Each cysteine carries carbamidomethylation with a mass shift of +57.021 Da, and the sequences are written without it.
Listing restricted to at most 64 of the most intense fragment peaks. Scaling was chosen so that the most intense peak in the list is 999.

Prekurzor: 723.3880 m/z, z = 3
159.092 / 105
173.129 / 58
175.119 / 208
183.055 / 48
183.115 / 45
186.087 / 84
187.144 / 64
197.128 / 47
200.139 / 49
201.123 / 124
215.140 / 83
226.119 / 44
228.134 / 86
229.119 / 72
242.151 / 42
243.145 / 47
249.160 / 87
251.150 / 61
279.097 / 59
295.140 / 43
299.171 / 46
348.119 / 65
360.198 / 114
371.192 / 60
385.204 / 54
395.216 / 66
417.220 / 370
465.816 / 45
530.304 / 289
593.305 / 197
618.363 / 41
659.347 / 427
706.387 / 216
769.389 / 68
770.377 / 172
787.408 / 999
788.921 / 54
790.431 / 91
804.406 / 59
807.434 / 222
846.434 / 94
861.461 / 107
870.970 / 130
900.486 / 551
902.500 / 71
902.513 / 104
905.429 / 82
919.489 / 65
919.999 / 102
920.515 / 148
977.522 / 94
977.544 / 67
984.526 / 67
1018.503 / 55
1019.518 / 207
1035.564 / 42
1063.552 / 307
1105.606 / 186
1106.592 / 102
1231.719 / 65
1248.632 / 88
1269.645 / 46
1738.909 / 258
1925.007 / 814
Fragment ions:
175.119  y1
360.198  y3
417.220  y4
530.304  y5
659.347  y6
787.408  y7
900.486  y8
1063.552  y9
1248.632  y11
251.150  b2
593.305  b5
706.387  b6
807.434  b7
920.515  b8
977.544  b9
1105.606  b10
769.389  y7-H2O
770.377  y7-NH3
385.204  y7-H2O++
1019.518  y18-NH3++
395.216  b7-H2O++
902.513  b8-H2O
186.087  GQ internal
187.144  LT-CO internal
197.128  LT-H2O internal
215.140  LT internal
228.134  LGG internal
242.151  LQ internal
299.171  LGQ internal
371.192  LQE internal
Candidate: LHQDVLTLGQYLQELGGQR (confidence 99%)
Mods: none; Molecular formula: C95H154N28O30; Precursor error: +1.7 ppm; Explained intensity: 63%; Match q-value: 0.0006; Neutral mass: 2167.142 Da

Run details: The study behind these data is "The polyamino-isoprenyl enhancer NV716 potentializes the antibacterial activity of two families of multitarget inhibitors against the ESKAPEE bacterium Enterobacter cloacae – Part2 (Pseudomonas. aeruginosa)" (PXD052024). Taxon: Pseudomonas aeruginosa BWHPSA046. Conditions of this sample: strain: PAO1; material: total cell lysate; extract: streptavidin enrichment of desthiobiotin-clicked proteins. The proteins were cleaved with trypsin. These spectra were measured on Q Exactive Plus. Fragment peaks have been charge-reduced to 1+ wherever their charge could be determined.